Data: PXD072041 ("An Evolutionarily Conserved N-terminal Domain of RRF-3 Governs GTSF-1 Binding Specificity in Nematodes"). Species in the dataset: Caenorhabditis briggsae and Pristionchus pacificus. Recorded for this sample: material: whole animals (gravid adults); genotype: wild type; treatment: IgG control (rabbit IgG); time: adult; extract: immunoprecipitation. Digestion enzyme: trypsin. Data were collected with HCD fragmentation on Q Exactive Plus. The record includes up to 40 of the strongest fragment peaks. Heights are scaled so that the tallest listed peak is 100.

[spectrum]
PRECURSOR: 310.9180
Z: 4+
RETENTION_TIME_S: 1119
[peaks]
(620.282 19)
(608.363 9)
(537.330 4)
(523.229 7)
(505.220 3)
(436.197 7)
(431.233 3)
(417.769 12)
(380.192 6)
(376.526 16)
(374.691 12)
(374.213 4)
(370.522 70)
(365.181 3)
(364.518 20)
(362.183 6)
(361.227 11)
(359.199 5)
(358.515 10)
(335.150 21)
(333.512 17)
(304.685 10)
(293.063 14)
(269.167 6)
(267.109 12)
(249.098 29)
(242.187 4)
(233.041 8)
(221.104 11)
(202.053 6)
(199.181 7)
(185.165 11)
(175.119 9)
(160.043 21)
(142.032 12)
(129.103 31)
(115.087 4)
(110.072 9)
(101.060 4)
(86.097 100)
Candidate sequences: {"IEHIKPSTC[+57.0215]R": "almost certain"}
Modifications: carbamidomethylation on C9
Formula: C52H89N17O16S
Precursor mass error: +2.8 ppm
Intensity explained: 49%
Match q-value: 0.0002
Source protein: Large ribosomal subunit protein eL21 (WBGene00092054, A0A454XQ55)
Protein's organism: Pristionchus pacificus
Measured neutral mass: 1239.643 Da
Order not fixed by the main ion series: none
Fragment ions: 86.097 immonium L/I, 110.072 immonium H, 175.119 y1, 242.187 internal IK, 249.098 internal EH-H2O, 267.109 internal EH, 333.512 y8+++, 335.150 y2, 362.183 b3-H2O, 374.691 y6++, 376.526 y9+++, 380.192 b3, 431.233 y7++, 436.197 y3, 505.220 y4-H2O, 523.229 y4, 620.282 y5